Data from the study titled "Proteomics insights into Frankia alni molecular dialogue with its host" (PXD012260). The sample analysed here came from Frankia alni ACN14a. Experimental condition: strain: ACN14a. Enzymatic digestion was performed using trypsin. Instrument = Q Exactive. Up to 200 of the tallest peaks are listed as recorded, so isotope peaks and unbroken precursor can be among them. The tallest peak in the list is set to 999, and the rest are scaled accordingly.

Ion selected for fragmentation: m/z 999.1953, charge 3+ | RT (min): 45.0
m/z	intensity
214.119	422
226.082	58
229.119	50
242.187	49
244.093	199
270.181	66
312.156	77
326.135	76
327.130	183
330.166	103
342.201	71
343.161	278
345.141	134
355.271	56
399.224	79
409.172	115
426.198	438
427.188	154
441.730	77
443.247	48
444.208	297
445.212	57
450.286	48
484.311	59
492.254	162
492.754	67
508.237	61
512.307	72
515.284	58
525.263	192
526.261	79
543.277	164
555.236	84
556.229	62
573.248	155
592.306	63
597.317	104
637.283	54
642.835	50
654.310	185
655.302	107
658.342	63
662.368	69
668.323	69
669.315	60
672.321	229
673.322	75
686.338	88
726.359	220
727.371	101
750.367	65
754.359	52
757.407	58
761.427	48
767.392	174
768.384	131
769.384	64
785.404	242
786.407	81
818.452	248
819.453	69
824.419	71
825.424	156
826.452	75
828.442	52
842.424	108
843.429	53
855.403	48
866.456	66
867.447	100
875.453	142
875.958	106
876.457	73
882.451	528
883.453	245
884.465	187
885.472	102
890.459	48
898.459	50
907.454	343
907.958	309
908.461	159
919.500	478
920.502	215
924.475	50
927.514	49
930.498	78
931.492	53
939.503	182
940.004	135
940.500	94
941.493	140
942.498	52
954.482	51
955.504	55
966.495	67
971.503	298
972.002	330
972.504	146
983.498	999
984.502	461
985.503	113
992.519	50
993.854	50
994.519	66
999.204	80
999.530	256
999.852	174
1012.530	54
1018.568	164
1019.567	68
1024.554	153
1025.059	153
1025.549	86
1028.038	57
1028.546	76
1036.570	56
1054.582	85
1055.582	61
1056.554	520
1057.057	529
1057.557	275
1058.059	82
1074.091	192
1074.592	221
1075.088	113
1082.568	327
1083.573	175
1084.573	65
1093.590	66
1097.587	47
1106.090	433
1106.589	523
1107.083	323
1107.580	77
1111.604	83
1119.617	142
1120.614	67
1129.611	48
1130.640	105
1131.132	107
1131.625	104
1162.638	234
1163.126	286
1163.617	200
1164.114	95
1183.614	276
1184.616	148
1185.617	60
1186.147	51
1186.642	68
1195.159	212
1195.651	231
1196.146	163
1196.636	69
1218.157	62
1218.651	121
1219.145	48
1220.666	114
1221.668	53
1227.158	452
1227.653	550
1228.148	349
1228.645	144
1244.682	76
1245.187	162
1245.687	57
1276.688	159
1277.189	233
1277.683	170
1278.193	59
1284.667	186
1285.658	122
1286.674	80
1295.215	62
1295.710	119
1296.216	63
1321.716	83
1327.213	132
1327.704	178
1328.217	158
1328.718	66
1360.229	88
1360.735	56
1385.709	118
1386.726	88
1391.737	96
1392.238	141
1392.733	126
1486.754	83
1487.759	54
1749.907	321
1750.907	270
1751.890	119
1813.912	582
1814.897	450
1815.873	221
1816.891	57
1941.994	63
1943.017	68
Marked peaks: b2 = 214.119, internal-NE-H2O = 226.082, internal-VE = 229.119, internal-IK = 242.187, internal-NE = 244.093, internal-IVG = 270.181, internal-ETV-H2O = 312.156, b3-NH3 = 326.135, internal-NET-H2O = 327.130, internal-ETV = 330.166, internal-VEI = 342.201, b3 = 343.161, internal-NET = 345.141, internal-EIVG = 399.224, b4-H2O = 426.198, y7++ = 441.730, internal-TVEI = 443.247, b4 = 444.208, b4 13C = 445.212, y3 = 450.286, y8++ = 492.254, y8++ 13C = 492.754, a5 = 515.284, b5-H2O = 525.263, b5 = 543.277, y10++ = 592.306, y4 = 597.317, y11++ = 642.835, b6-H2O = 654.310, b6 = 672.321, b6 13C = 673.322, y5 = 726.359, a7 = 757.407, y6-CH4SO = 761.427, b7-H2O = 767.392, b7-NH3 = 768.384, b7-NH3 13C = 769.384, b7 = 785.404, b7 13C = 786.407, y7-CH4SO = 818.452, y7-CH4SO 13C = 819.453, y6 = 825.424, b8-H2O = 866.456, b8-NH3 = 867.447, y16-CH4SO++ = 875.453, y16-CH4SO++ 13C = 875.958, y16-CH4SO++ 13C2 = 876.457, y7 = 882.451, y7 13C = 883.453, y16++ = 907.454, y16++ 13C = 907.958, y16++ 13C2 = 908.461, y8-CH4SO = 919.500, y8-CH4SO 13C = 920.502, b9-NH3 = 924.475, y17-CH4SO++ = 939.503, y17-CH4SO++ 13C = 940.004, y17-CH4SO++ 13C2 = 940.500, b9 = 941.493, b9 13C = 942.498, y17++ = 971.503, y17++ 13C = 972.002, y17++ 13C2 = 972.504, y8 = 983.498, y8 13C = 984.502, y8 13C2 = 985.503, y9-CH4SO = 1018.568, y9-CH4SO 13C = 1019.567, y19-CH4SO++ = 1024.554, y19-CH4SO++ 13C = 1025.059, y18++ = 1028.038, y18++ 13C = 1028.546, b10-H2O = 1036.570, b10 = 1054.582, b10 13C = 1055.582, y19++ = 1056.554, y19++ 13C = 1057.057, y19++ 13C2 = 1057.557, y19++ 13C3 = 1058.059, y20-CH4SO++ = 1074.091, y20-CH4SO++ 13C = 1074.592, y20-CH4SO++ 13C2 = 1075.088, y9 = 1082.568, y9 13C = 1083.573, y9 13C2 = 1084.573, y20++ = 1106.090, y20++ 13C = 1106.589, y20++ 13C2 = 1107.083, y20++ 13C3 = 1107.580, y10-CH4SO = 1119.617, y10-CH4SO 13C = 1120.614, y21++ = 1162.638, y10 = 1183.614, y10 13C = 1184.616, y10 13C2 = 1185.617, y22-CH4SO++ = 1195.159, y22-CH4SO++ 13C = 1195.651, y22-CH4SO++ 13C2 = 1196.146, y22-H2O++ = 1218.157, y22-NH3++ = 1218.651, y22-NH3++ 13C = 1219.145, y11-CH4SO = 1220.666, y11-CH4SO 13C = 1221.668, y22++ = 1227.158, y22++ 13C = 1227.653, y22++ 13C2 = 1228.148, y22++ 13C3 = 1228.645, y23-CH4SO++ = 1244.682, y23-CH4SO++ 13C = 1245.187, y23-CH4SO++ 13C2 = 1245.687, y23++ = 1276.688, y23++ 13C = 1277.189, y23++ 13C2 = 1277.683, y23++ 13C3 = 1278.193, y11 = 1284.667, y24-CH4SO++ = 1295.215, y24-CH4SO++ 13C = 1295.710, y24-CH4SO++ 13C2 = 1296.216, y12-CH4SO = 1321.716, y24++ = 1327.213, y24++ 13C = 1327.704, y24++ 13C2 = 1328.217, y24++ 13C3 = 1328.718, y12 = 1385.709, y25++ = 1391.737, y25++ 13C = 1392.238, y25++ 13C2 = 1392.733, y13 = 1486.754, y13 13C = 1487.759, y16-CH4SO = 1749.907, y16-CH4SO 13C = 1750.907, y16 = 1813.912, y17 = 1941.994
Leading candidate: VNETVEIVGIKPETTTTTVTGVEM[+15.9949]FRK - 99%
Modifications: oxidation on M24
Molecular formula: C130H219N33O45S
Calculated monoisotopic mass: 2994.5584 Da
Precursor error: +1.9 ppm
Share of listed intensity explained: 79%
Cleavages seen: 21 of 26
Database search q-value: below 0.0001
Precursor neutral mass: 2994.564 Da